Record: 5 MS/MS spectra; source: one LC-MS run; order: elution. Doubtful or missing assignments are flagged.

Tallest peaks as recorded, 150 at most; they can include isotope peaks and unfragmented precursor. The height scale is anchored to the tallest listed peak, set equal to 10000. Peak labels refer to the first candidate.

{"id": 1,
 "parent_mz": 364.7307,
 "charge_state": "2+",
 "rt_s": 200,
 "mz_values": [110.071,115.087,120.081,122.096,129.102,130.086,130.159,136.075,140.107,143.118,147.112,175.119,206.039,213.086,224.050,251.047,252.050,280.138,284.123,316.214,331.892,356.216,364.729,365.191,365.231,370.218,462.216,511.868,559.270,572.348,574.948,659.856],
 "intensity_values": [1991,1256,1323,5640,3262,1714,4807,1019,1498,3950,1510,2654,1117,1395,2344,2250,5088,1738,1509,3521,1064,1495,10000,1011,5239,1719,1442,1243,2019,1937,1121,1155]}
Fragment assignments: no assignments
Peptide matches: no confident match

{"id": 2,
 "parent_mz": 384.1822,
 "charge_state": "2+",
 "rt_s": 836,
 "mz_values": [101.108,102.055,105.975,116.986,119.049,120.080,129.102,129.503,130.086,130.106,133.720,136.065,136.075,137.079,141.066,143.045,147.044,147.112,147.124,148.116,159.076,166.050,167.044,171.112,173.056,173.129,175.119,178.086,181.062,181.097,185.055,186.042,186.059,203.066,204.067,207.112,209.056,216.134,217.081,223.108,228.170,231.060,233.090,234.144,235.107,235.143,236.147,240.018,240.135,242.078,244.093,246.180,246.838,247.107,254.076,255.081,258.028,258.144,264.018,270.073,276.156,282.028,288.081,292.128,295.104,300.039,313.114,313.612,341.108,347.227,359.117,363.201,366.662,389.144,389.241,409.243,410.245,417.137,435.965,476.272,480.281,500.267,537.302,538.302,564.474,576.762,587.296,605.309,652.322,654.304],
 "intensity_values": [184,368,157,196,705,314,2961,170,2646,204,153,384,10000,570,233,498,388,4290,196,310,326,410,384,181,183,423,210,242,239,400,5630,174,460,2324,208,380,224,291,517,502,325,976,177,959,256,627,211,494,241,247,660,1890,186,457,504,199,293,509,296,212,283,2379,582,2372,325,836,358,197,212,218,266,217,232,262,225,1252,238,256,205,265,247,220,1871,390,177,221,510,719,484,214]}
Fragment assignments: 147.112 (y1); 246.180 (y2); 480.281 (y4); 537.302 (y5); 652.322 (y6); 231.060 (b2); 288.081 (b3); 129.102 (y1-H2O); 130.086 (y1-NH3); 228.170 (y2-H2O); 270.073 (b3-H2O); 203.066 (a2); 292.128 (int GSF); 101.108 (K immonium); 120.080 (F immonium); 130.106 (y1-H2O 13C); 148.116 (y1 13C); 204.067 (a2 13C); 538.302 (y5 13C)
Peptide matches:
1) DDGSFVK - 70%
2) something unlisted - 30%

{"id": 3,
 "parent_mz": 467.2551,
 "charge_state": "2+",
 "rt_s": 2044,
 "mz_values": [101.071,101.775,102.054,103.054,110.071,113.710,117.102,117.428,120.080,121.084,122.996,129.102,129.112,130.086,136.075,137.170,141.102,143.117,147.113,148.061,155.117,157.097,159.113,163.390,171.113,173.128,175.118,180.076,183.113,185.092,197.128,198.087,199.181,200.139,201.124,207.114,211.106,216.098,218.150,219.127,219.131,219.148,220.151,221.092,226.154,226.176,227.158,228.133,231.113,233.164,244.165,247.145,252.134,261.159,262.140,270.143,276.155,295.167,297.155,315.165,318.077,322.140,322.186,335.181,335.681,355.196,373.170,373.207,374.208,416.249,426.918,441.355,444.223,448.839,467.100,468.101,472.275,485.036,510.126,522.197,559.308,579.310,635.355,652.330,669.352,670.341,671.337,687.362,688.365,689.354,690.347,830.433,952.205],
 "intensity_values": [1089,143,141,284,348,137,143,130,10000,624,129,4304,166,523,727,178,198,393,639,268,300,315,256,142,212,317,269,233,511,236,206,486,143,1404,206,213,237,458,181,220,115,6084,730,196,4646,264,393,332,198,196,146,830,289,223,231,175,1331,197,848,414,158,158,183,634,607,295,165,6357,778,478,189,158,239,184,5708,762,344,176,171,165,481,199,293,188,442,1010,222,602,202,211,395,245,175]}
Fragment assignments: no assignments
Peptide matches: no peptide assigned

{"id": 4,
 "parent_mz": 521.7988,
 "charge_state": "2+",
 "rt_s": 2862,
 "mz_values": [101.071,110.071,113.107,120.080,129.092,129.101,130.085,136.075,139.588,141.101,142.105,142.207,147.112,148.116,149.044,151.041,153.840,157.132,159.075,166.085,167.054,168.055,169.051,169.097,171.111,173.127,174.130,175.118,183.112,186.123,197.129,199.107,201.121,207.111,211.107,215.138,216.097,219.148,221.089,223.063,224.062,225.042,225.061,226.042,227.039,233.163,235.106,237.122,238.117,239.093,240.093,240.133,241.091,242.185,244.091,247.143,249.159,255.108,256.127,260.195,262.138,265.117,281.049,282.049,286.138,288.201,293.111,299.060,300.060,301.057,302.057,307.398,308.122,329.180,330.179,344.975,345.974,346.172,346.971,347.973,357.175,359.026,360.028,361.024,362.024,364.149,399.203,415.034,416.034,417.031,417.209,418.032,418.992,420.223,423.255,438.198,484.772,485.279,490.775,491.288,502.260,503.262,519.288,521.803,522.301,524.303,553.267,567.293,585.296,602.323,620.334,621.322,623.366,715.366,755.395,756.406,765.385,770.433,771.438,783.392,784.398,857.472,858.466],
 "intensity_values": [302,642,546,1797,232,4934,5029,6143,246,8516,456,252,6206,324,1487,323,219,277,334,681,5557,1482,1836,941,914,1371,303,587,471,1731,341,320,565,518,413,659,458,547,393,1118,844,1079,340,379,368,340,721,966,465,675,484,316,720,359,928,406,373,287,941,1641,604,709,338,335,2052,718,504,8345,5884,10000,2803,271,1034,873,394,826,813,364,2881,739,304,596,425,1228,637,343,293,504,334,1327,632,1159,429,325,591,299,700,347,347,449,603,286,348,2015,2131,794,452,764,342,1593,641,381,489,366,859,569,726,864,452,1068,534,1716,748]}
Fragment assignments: 147.112 (y1); 260.195 (y2); 423.255 (y3); 524.303 (y4); 519.288 (b4); 620.334 (b5); 783.392 (b6); 129.101 (y1-H2O); 130.085 (y1-NH3); 242.185 (y2-H2O); 502.260 (b4-NH3); 602.323 (b5-H2O); 765.385 (b6-H2O); 101.071 (Q immonium); 136.075 (Y immonium); 148.116 (y1 13C); 503.262 (b4-NH3 13C); 784.398 (b6 13C)
Peptide matches:
1) KVYQTYLK - 50%
2) something unlisted - 50%

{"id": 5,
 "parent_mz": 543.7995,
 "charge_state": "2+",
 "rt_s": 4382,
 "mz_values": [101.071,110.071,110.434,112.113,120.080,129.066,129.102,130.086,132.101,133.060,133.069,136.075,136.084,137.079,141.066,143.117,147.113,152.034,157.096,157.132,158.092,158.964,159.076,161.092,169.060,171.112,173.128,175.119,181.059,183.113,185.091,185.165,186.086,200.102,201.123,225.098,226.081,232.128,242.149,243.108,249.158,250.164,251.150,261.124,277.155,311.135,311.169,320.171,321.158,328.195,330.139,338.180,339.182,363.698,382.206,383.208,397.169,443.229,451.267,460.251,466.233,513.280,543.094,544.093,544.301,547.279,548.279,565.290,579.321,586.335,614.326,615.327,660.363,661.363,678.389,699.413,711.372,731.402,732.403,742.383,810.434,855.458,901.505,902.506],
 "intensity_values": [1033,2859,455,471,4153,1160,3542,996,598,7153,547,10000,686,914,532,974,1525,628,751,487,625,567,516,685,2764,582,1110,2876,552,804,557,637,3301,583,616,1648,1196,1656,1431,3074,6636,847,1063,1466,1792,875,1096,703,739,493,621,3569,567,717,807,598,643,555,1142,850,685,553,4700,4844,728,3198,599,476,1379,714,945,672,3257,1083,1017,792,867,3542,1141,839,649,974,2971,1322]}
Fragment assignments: 175.119 (y1); 460.251 (y4); 547.279 (y5); 660.363 (y6); 731.402 (y7); 901.505 (y9); 186.086 (b2); 243.108 (b3); 330.139 (y3-NH3); 443.229 (y4-NH3); 169.060 (b2-NH3); 225.098 (b3-H2O); 226.081 (b3-NH3); 338.180 (b4-H2O); 158.092 (a2); 242.149 (int GLA); 101.071 (Q immonium); 339.182 (b4-H2O 13C); 548.279 (y5 13C); 661.363 (y6 13C); 732.403 (y7 13C); 902.506 (y9 13C)
Peptide matches:
1) GQGLALSLGDR - 98%
Calculated monoisotopic mass: 1085.5829 Da
Residues whose order the peaks leave open: G1-Q2, L8-D10

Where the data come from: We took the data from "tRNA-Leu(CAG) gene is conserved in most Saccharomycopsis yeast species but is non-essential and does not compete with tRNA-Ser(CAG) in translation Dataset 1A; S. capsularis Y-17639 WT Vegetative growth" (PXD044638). The sample under study is from Saccharomycopsis capsularis. The sample: strain: NRRL Y-17639; genotype: wild type; material: cells; medium: YPD agar; time: vegetative growth, 3 days. Protease: trypsin. Measured on Q Exactive (HCD).